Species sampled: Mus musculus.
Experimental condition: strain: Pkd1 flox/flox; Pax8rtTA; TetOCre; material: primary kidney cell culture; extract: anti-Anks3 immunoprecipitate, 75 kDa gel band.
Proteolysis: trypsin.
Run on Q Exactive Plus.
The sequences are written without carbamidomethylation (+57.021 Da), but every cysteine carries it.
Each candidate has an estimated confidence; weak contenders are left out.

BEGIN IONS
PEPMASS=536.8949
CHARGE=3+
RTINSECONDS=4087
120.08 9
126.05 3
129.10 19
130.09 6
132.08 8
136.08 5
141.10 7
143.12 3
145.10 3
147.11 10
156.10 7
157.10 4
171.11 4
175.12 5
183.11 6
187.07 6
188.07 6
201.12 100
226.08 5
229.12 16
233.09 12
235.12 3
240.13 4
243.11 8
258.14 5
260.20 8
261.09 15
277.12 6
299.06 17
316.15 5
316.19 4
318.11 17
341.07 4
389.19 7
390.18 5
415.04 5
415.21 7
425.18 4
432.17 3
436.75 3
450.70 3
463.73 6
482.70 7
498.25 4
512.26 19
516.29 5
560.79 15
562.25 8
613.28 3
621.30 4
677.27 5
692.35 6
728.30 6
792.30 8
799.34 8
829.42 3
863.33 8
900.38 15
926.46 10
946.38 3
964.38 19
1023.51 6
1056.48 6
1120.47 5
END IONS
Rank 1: DIMEGVTADDHMM[Oxidation]K (confidence 55%); DIMEGVTADDHM[Oxidation]MK (confidence 40%)
The site of the modification is ambiguous.
Measured neutral mass: 1607.663 Da
Assignments (top candidate):
129.10 y1-H2O
130.09 y1-NH3
147.11 y1
201.12 a2
229.12 b2
240.13 internal GVT-H2O
258.14 internal GVT
277.12 y2-NH3
318.11 internal MEG
432.17 y7++
450.70 y8-CH4SO++
482.70 y8++
498.25 y4-CH4SO
562.25 y4
613.28 y5-CH4SO
677.27 y5
728.30 y6-CH4SO
792.30 y6
799.34 y7-CH4SO
863.33 y7
900.38 y8-CH4SO
946.38 y8-H2O
964.38 y8
1056.48 y10-CH4SO
1120.47 y10